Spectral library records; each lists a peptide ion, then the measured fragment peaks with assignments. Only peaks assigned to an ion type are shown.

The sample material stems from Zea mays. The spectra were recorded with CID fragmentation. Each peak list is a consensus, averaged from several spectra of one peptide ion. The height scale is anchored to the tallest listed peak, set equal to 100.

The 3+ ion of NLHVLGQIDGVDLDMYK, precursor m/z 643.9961
365.185	39	b3
556.232	66	y4
634.356	57	b6
669.318	44	y5
734.427	25	a7
762.410	100	b7
784.342	98	y6
883.428	30	y7
940.433	91	y8
1055.457	55	y9
Confidence: 0.99

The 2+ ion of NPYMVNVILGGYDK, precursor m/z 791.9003
358.134	25	b3-NH3
375.160	63	b3
489.172	34	b4-NH3
506.199	39	b4
539.237	65	y5
605.265	23	b5
652.320	61	y6
734.868	67	y13++
765.402	89	y7
782.887	36	precursor-H2O++
783.382	43	precursor-NH3++
801.355	16	b7-NH3
818.374	35	b7
864.471	24	y8
978.513	100	y9
1077.580	96	y10
1208.621	43	y11
Confidence: 0.99